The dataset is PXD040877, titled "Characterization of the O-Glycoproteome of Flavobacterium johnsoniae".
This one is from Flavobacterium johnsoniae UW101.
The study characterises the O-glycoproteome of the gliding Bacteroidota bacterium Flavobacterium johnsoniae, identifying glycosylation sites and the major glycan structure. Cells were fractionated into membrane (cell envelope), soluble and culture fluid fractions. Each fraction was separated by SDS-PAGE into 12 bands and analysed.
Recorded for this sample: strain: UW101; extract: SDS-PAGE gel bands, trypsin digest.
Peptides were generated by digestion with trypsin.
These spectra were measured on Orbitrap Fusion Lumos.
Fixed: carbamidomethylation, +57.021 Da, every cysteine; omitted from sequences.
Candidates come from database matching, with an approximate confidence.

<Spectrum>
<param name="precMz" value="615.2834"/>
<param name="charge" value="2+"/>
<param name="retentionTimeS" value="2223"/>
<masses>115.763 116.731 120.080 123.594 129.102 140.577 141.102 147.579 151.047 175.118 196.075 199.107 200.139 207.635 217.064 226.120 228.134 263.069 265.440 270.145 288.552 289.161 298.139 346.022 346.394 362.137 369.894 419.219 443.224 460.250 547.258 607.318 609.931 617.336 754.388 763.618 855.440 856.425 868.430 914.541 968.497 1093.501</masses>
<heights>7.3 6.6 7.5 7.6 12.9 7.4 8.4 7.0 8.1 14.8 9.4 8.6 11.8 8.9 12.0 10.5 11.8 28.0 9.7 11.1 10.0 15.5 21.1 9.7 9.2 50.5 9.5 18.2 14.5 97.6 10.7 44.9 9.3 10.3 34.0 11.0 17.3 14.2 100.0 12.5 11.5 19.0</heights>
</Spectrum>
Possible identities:
1. M(+15.99)DVNFFPSTR	99%
Calculated monoisotopic mass: 1228.5547 Da; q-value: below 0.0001; Source protein: Aspartate carbamoyltransferase catalytic subunit (pyrB, A5FB79); Taxon: Flavobacterium johnsoniae; Precursor neutral mass: 1228.552 Da
What each peak is: y1 (175.12) | y4 (460.25) | y5 (607.32) | y6 (754.39) | y7 (868.43) | b2 (263.07) | b3 (362.14) | y4-NH3 (443.22) | b3-CH4SO (298.14) | imm. F (120.08)